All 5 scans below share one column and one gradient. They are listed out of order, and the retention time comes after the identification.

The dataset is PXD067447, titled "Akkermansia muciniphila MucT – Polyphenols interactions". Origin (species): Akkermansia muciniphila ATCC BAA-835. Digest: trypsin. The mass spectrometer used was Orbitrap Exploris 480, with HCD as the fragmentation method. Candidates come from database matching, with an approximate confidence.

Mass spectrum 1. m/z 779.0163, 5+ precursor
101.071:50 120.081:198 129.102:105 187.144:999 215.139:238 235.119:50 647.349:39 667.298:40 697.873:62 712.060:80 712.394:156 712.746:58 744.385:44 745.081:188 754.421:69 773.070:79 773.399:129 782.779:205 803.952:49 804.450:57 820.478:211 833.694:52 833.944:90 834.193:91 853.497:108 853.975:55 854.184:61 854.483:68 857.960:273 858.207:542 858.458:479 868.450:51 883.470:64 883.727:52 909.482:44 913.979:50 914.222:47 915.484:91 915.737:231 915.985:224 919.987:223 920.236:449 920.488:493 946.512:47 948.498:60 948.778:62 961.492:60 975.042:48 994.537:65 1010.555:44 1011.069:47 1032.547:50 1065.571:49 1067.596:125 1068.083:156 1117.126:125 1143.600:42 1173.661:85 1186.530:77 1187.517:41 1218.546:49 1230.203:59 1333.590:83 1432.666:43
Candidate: TIFTPHVDCGDFVIIVNADKVVLTGNKENAKIYTR (confidence 99%)
Peak annotations: {"120.081": "Imm-F", "187.144": "a2", "215.139": "b2", "235.119": "internal PH", "647.349": "y11^2", "667.298": "b12^2", "697.873": "y12^2", "712.060": "y19^3", "712.394": "y19^3 iso1", "745.081": "y20^3", "754.421": "y13^2", "782.779": "y21^3", "803.952": "y14^2", "804.450": "y14^2 iso1", "820.478": "y22^3", "853.497": "y15^2", "975.042": "y17^2", "994.537": "y8", "1010.555": "y18^2", "1032.547": "y28^3", "1065.571": "y29^3", "1067.596": "y19^2", "1117.126": "y20^2", "1143.600": "y31^3", "1173.661": "y21^2", "1186.530": "b11", "1230.203": "y22^2", "1333.590": "b12", "1432.666": "b13"}
RT: 40.3 min

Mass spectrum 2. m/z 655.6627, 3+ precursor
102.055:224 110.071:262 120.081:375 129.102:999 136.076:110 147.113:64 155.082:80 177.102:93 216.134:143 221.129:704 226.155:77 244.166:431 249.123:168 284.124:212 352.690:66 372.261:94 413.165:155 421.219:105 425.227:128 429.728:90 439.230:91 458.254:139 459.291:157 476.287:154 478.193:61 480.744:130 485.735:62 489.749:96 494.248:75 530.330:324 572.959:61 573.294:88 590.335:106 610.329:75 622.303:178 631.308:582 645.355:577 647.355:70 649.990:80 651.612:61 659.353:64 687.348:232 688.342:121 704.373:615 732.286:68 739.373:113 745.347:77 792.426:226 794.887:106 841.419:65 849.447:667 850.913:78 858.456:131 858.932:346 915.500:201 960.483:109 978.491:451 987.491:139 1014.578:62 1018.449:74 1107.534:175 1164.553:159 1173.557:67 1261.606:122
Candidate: TFKVNNPGEEGFDASKPK (confidence 99%)
Peak annotations: {"102.055": "Imm-E", "120.081": "Imm-F", "129.102": "y1-H2O", "147.113": "y1", "155.082": "internal PG", "216.134": "internal SK", "221.129": "a2", "226.155": "y2-H2O", "244.166": "y2", "249.123": "b2", "284.124": "internal PGE", "352.690": "b6^2", "372.261": "y3", "413.165": "internal PGEE", "421.219": "b8-NH3^2", "425.227": "y8^2", "429.728": "b8^2", "459.291": "y4", "476.287": "b4", "480.744": "y9-H2O^2", "485.735": "b9-NH3^2", "489.749": "y9^2", "494.248": "b9^2", "530.330": "y5", "572.959": "y16^3", "573.294": "y16^3 iso1", "590.335": "b5", "622.303": "y12-H2O^2", "631.308": "y12^2", "645.355": "y6", "649.990": "precursor-NH3^3", "687.348": "b6-NH3", "704.373": "b6", "745.347": "y14^2", "792.426": "y7", "794.887": "y15^2", "841.419": "b8-NH3", "849.447": "y8", "858.456": "b8", "858.932": "y16^2", "960.483": "y9-H2O", "978.491": "y9", "987.491": "b9", "1107.534": "y10", "1164.553": "y11", "1173.557": "b11", "1261.606": "y12"}
RT: 17.9 min

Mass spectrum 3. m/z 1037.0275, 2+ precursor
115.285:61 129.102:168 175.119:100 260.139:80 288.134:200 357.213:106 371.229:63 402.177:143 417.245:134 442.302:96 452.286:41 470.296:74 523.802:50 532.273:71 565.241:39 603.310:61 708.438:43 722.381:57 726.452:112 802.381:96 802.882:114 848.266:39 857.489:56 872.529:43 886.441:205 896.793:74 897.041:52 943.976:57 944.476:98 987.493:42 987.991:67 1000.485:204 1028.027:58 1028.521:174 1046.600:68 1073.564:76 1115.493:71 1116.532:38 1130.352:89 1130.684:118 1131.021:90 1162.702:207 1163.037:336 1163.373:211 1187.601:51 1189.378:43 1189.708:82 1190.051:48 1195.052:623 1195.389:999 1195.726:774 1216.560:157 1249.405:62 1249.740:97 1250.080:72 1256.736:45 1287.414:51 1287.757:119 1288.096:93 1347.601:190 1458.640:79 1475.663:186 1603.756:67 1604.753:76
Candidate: VSLGLKQMTDNPWADIER (confidence 99%)
Peak annotations: {"175.119": "y1", "357.213": "b4", "371.229": "internal SLGL", "417.245": "y3", "442.302": "a5", "452.286": "b5-H2O", "470.296": "b5", "532.273": "y4", "603.310": "y5", "708.438": "b7-H2O", "726.452": "b7", "802.381": "y13^2", "802.882": "y13^2 iso1", "857.489": "b8", "886.441": "y7", "943.976": "y16^2", "944.476": "y16^2 iso1", "987.493": "y17^2", "987.991": "y17^2 iso1", "1000.485": "y8", "1028.027": "precursor-H2O^2", "1028.521": "precursor-NH3^2", "1073.564": "b10", "1187.601": "b11", "1216.560": "y10", "1347.601": "y11", "1458.640": "y12-NH3", "1475.663": "y12", "1603.756": "y13", "1604.753": "y13 iso1"}
Further peaks fit a co-eluting peptide: TWNYPPPPVIIRPQPPPPRPVPPSPIPLPVKPSLYRS, charge 4, m/z 1037.59; its peaks: b2 288.134, b3 402.177, b4 565.241, y6 722.381, y9 1046.600, y11 1256.736
RT: 35.4 min

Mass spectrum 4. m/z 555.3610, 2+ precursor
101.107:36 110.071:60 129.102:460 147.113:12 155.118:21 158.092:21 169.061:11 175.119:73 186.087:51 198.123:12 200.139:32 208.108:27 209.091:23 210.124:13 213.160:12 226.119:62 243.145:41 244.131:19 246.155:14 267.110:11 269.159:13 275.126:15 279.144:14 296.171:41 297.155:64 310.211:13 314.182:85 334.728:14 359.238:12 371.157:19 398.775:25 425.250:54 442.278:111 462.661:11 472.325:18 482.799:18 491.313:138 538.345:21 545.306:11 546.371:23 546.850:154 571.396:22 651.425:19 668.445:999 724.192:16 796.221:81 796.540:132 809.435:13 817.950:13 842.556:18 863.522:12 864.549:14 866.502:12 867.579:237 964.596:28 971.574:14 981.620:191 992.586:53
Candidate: KNAKPVLLAR (confidence 99%)
Peak annotations: {"101.107": "a1", "158.092": "y1-NH3", "175.119": "y1", "186.087": "internal NA", "200.139": "internal AK", "213.160": "internal VL", "226.119": "b2-NH3", "243.145": "b2", "246.155": "y2", "296.171": "b3-H2O", "297.155": "b3-NH3", "310.211": "internal PVL", "314.182": "b3", "334.728": "y6^2", "359.238": "y3", "398.775": "y7^2", "425.250": "b4-NH3", "442.278": "b4", "472.325": "y4", "482.799": "y9-NH3^2", "491.313": "y9^2", "546.850": "precursor-NH3^2", "571.396": "y5", "651.425": "y6-NH3", "668.445": "y6", "796.540": "y7", "867.579": "y8", "964.596": "y9-NH3", "981.620": "y9"}
RT: 10.0 min

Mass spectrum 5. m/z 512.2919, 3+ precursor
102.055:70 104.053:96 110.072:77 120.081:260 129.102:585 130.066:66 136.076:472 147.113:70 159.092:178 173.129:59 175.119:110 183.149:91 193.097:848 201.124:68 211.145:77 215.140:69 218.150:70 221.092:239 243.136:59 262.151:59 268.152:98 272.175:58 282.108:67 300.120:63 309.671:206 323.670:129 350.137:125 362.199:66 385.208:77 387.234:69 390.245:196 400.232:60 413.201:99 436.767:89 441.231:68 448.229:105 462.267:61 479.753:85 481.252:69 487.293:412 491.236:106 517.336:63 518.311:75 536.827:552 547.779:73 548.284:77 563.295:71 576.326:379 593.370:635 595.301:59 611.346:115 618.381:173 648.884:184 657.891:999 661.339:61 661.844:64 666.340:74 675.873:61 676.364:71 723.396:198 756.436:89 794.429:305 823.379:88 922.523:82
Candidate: GYELVTVSELIRR (confidence 99%)
Peak annotations: {"102.055": "Imm-E", "136.076": "Imm-Y", "173.129": "internal VT-CO", "175.119": "y1", "193.097": "a2", "201.124": "internal VT", "215.140": "internal EL-CO", "221.092": "b2", "243.136": "internal EL", "350.137": "b3", "387.234": "y6^2", "436.767": "y7^2", "487.293": "y8^2", "536.827": "y9^2", "593.370": "y10^2", "648.884": "y11-H2O^2", "657.891": "y11^2", "756.436": "y6-NH3"}
RT: 35.5 min